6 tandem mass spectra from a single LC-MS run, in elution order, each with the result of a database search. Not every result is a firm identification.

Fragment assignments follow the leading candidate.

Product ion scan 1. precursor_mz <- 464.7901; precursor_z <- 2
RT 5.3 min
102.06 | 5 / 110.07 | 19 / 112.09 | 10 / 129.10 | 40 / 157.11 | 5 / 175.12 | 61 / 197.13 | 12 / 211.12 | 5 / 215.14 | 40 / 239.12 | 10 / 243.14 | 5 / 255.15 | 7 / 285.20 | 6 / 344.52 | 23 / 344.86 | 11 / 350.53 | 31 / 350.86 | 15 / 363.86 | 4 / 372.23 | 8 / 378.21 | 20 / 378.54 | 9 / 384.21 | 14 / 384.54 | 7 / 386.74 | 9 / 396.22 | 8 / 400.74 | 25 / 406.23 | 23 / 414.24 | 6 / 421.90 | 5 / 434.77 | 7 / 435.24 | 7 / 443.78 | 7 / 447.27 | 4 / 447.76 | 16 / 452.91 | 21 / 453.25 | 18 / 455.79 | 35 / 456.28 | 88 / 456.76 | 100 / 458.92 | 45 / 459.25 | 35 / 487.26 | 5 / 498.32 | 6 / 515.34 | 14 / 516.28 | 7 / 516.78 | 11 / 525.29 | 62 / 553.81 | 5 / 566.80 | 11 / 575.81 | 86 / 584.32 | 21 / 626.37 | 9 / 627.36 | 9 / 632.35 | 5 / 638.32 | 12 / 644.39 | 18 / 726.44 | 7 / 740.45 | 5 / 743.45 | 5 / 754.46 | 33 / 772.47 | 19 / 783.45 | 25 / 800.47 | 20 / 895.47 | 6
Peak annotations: y1 175.12, y4 515.34, y5 644.39, y6 743.45, y6(2+) 372.23, y7 800.47, y7(2+) 400.74, b3 285.20, b4 414.24, b7 754.46, y1-18 157.11, y4-17 498.32, y5-17 627.36, y7-17 783.45, prec-18(2+) 455.79, prec-17(2+) 456.28, imm E 102.06, imm R-17 112.09
ID: KGVEALRR
Estimated probability: 99%
Precursor mass error: +4.6 ppm | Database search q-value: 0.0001 | From protein: Ribosome-recycling factor (frr, A0A8S0WHA8)

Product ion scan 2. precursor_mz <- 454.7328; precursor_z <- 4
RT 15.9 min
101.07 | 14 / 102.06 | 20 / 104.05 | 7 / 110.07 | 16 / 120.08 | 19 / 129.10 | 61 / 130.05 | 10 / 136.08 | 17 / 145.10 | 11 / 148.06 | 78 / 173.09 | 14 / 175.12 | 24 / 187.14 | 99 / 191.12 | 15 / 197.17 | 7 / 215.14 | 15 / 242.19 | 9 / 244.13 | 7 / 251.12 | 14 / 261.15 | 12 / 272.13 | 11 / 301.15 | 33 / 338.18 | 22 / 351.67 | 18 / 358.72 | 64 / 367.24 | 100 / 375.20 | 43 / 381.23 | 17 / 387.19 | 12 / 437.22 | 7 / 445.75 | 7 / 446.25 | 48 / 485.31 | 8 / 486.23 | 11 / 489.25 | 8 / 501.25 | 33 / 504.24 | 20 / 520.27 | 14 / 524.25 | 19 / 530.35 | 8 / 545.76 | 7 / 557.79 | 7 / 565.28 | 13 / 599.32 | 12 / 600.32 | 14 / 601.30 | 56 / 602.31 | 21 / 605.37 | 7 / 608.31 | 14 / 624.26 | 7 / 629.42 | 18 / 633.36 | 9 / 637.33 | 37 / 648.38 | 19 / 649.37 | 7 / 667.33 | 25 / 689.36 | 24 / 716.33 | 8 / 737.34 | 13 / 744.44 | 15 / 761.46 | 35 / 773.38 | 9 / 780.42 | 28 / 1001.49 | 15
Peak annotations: y1 175.12, y3 375.20, y4 504.24, y5 601.30, y5(2+) 301.15, y6 716.33, b2 215.14, b11(2+) 608.31, y4-18 486.23, b11-18(2+) 599.32, a2 187.14, imm E 102.06, imm H 110.07
ID: TIAENHLHALDPEAER
Estimated probability: 90%
Precursor mass error: +6.0 ppm | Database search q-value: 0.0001
Likely co-fragmented peptide: KLKDYLE, 2+, precursor 454.76. Ions: y1 148.06, b2 242.19, y2 261.15, b4 485.31, y5 667.33, b6 761.46, y6 780.42

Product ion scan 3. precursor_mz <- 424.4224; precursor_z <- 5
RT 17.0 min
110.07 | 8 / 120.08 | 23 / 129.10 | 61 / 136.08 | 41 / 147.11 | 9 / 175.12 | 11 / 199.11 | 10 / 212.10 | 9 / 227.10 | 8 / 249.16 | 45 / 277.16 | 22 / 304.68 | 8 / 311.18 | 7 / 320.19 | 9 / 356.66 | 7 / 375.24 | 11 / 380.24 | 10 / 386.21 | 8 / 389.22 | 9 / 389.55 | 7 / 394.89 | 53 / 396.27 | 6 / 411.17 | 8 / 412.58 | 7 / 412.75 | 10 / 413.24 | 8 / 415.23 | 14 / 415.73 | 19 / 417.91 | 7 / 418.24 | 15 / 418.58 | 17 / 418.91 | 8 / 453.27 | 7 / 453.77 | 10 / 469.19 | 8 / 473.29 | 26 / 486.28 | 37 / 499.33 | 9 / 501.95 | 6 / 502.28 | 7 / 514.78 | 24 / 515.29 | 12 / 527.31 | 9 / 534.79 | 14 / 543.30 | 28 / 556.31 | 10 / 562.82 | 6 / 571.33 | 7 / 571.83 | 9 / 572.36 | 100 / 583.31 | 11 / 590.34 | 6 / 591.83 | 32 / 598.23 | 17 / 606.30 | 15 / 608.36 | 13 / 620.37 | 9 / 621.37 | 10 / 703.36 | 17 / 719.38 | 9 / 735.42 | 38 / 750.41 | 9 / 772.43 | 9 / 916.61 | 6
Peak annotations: y1 175.12, y6(2+) 320.19, y8(2+) 412.75, y9(2+) 486.28, y10(2+) 543.30, y11(2+) 591.83, y11(3+) 394.89, b4 469.19, b5 598.23, y10-17(2+) 534.79, y11-17(2+) 583.31, imm H 110.07, imm F 120.08
ID: AMHEEPQIPNFGKPGRGPR
Estimated probability: 90%
Precursor mass error: +7.9 ppm | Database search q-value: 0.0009 | From protein: Methionine aminopeptidase (map, A0A8S0VVW3)

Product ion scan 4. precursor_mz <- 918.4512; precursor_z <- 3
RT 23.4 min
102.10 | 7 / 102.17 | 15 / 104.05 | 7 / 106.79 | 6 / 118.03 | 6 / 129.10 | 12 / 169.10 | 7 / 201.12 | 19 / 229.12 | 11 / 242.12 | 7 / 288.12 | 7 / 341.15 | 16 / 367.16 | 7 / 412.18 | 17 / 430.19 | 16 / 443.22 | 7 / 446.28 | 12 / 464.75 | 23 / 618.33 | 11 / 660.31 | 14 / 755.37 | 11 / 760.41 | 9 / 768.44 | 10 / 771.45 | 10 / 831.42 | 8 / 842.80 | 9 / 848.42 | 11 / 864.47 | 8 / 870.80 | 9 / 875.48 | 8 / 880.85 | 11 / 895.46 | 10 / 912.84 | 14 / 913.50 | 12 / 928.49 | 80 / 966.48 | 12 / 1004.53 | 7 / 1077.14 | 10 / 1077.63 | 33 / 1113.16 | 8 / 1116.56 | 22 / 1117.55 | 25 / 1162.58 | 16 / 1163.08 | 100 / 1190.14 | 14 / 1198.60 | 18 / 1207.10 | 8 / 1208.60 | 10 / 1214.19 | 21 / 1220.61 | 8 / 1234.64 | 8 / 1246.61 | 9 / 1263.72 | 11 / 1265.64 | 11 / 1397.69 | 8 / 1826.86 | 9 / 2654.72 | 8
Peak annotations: y4 446.28, y6 618.33, y8 760.41, y9 831.42, y10 928.49, y10(2+) 464.75, y12 1116.56, y25(2+) 1162.58, b3 288.12, b5 430.19, b4-18 341.15, b5-18 412.18, imm M 104.05, y12 isotope 1117.55
ID: EGTAAPAGGRAQAGEALEGMPAAAGDSLAR
Estimated probability: 60%

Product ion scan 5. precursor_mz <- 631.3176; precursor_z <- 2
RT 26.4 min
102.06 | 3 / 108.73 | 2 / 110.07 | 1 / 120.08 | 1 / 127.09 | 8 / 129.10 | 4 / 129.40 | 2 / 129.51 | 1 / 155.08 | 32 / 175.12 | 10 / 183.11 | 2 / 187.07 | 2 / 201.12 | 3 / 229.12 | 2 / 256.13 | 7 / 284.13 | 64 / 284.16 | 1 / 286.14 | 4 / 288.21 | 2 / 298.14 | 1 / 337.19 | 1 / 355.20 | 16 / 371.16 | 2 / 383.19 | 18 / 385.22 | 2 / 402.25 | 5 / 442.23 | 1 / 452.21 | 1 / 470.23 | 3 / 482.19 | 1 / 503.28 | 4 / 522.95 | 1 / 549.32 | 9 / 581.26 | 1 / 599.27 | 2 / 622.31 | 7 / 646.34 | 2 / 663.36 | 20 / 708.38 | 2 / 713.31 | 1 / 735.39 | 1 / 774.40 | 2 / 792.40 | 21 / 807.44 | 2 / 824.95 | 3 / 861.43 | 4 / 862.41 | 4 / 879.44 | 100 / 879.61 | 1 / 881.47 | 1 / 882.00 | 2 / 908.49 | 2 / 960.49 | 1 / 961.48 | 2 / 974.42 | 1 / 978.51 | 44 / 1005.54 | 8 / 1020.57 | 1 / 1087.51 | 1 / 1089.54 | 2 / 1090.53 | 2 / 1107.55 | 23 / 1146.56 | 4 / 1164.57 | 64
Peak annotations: y1 175.12, y2 288.21, y6 792.40, y7 879.44, b4 383.19, b5 470.23, b9 974.42, b10 1087.51, y6-18 774.40, y7-18 861.43, y7-17 862.41, b5-18 452.21, a2 155.08, a4 355.20, a5 442.23, prec-18(2+) 622.31, imm E 102.06
ID: [Gln->pyro-Glu]-QASLSYDPEIR
Estimated probability: 25%
Runners-up: [Gln->pyro-Glu]-QASSLYDPEIR [5%]
The peaks leave doubt about the order of one residue pair.
Likely co-fragmented peptide: AALPTVQYLER, 2+, precursor 630.86. Ions: y5 708.38, y6 807.44, y7 908.49, y8 1005.54

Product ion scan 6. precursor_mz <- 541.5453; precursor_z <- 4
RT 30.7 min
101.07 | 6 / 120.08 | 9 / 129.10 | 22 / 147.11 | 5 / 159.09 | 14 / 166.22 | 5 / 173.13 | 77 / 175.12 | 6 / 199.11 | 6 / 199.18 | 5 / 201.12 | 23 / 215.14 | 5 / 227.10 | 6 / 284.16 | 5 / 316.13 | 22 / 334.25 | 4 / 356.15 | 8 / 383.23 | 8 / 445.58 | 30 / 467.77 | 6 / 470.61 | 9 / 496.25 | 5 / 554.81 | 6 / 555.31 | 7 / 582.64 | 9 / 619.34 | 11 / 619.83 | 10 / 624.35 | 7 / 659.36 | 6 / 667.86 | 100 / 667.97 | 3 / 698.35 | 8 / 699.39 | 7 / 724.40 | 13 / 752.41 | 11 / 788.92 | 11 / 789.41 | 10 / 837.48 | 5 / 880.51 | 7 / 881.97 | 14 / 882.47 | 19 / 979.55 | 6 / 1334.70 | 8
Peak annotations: y1 175.12, y4 496.25, y5 624.35, y6 752.41, y7 880.51, y9(2+) 554.81, y10(2+) 619.34, y11 1334.70, y11(2+) 667.86, y11(3+) 445.58, y12(2+) 724.40, y13(2+) 788.92, y14(2+) 881.97, b2 201.12, b3-18 284.16, b4-18 383.23, b6-18 698.35, a2 173.13, int. PE-28 199.11, int. PE 227.10, int. WE 316.13, int. PEE 356.15, imm Q 101.07, imm W 159.09, y9(2+) isotope 555.31, y14(2+) isotope 882.47
ID: TVTVWEIPEEVKQKYASR
Estimated probability: 99%
Precursor mass error: +6.9 ppm | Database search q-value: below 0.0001 | From protein: 4Fe-4S ferredoxin, iron-sulfur binding domain protein (DEACI_1576, A0A8S0VWI9)

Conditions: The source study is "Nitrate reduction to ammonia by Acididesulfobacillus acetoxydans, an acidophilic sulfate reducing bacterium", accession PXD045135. This one is from Acididesulfobacillus acetoxydans. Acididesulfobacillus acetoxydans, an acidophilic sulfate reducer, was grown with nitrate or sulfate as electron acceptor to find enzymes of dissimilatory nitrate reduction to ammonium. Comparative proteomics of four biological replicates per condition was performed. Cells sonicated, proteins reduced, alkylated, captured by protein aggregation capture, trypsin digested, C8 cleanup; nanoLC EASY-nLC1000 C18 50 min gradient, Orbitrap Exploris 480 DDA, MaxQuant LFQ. Peptides were generated by digestion with trypsin. MS2 spectra: HCD, acquired on Orbitrap Exploris 480.